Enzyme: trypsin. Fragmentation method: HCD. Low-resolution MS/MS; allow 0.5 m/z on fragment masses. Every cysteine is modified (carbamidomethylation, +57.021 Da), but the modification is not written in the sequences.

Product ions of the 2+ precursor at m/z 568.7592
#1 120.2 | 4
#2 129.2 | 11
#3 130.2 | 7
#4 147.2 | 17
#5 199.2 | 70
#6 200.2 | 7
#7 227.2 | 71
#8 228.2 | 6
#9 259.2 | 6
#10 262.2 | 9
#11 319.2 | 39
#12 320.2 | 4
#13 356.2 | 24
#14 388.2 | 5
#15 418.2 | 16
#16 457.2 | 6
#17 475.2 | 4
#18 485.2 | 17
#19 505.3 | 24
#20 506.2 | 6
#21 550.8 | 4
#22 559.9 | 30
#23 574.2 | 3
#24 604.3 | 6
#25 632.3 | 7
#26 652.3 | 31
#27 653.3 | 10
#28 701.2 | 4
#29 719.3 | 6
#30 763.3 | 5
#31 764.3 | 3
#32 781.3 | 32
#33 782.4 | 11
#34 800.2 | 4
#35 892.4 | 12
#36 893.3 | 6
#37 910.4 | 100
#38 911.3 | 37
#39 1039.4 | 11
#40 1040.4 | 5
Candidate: PEEEFSVGDK (near certain)
Backbone bonds with an ion: 9 of 9
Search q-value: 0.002
Assigned peaks: Imm-F at 120.2, y1-H2O+ at 129.2, y1+ at 147.2, a2+ at 199.2, b2+ at 227.2, y2+ at 262.2, y3+ at 319.2, b3+ at 356.2, y4+ at 418.2, a4+ at 457.2, b4+ at 485.2, y5+ at 505.3, y5+ 13C at 506.2, prec-H2O++ at 559.9, a5+ at 604.3, b5+ at 632.3, y6+ at 652.3, y6+ 13C at 653.3, b6-H2O+ at 701.2, b6+ at 719.3, y7-H2O+ at 763.3, y7+ at 781.3, y7+ 13C at 782.4, b7-H2O+ at 800.2, y8-H2O+ at 892.4, y8+ at 910.4, y8+ 13C at 911.3, y9+ at 1039.4, y9+ 13C at 1040.4